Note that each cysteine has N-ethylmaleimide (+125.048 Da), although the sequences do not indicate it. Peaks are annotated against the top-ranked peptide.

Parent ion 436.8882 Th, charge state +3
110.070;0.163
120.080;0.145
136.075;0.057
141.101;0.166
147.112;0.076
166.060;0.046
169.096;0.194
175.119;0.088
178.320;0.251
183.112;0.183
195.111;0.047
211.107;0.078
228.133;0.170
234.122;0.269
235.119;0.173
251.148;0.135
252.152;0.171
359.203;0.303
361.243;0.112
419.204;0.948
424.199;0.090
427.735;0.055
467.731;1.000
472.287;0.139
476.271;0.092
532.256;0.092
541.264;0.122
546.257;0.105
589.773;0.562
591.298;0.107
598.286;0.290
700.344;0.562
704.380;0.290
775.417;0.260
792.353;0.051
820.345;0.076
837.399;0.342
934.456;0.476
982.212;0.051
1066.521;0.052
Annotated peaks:
110.070	H immonium
120.080	F immonium
175.119	y1
211.107	b2-NH3
228.133	b2
235.119	internal PH
359.203	y3
419.204	y6^2
467.731	y7^2
472.287	y4
532.256	y8-H2O^2
541.264	y8^2
589.773	y9-NH3^2
591.298	b5-H2O
598.286	y9^2
700.344	y5
820.345	b6-NH3
837.399	y6
934.456	y7
Candidate: LNFPHCIPSR (0.99)
Elemental formula: C59H89N17O15S; Calculated monoisotopic mass: 1307.6445 Da; Matched intensity: 68%; Backbone bonds with an ion: 8 of 9; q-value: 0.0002

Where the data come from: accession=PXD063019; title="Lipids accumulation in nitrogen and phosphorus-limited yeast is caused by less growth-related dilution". Organisms in this study: Yarrowia lipolytica and Rhodotorula toruloides. Conditions of this sample: strain: IFO0880; material: cells; method: label-free data-dependent acquisition, Orbitrap Fusion Lumos. Digestion protease: trypsin. The peptide ions were fragmented by HCD.